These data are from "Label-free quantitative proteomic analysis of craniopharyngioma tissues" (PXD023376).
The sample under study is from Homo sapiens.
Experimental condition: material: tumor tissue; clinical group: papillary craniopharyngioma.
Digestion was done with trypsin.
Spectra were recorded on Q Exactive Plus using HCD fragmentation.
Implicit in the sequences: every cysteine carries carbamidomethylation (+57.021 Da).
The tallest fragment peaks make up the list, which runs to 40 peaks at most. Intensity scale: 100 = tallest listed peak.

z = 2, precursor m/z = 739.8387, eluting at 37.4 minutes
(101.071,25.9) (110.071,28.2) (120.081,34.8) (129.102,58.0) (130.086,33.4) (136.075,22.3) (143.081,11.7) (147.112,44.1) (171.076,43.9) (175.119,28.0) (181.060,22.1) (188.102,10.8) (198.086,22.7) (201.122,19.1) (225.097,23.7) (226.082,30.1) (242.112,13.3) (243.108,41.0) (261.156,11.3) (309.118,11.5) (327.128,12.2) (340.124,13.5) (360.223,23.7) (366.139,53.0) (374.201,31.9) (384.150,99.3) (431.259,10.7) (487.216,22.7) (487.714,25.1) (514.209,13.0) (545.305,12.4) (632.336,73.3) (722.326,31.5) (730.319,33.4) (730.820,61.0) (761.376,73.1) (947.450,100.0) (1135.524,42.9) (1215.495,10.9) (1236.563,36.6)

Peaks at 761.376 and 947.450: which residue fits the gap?
Spacing 186.074 -> tryptophan (W), residue mass 186.079.

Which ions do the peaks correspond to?
101.071 a1
129.102 y1-H2O
130.086 y1-NH3
147.112 y1
225.097 b2-H2O
226.082 b2-NH3
243.108 b2
327.128 b3-NH3
360.223 y3
384.150 b4-NH3
431.259 y4
514.209 b5-H2O
545.305 y5
632.336 y6
761.376 y7
947.450 y8
1135.524 y10
1236.563 y11

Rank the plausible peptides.
  QNTGMWESNANVK - 0.99

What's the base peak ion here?
Ion y8 is the peak at m/z 947.450: the last 8 residues (WESNANVK), charge 1+.

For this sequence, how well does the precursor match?
The error is +0.6 ppm relative to the theoretical m/z of 739.8383.

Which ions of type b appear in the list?
b2.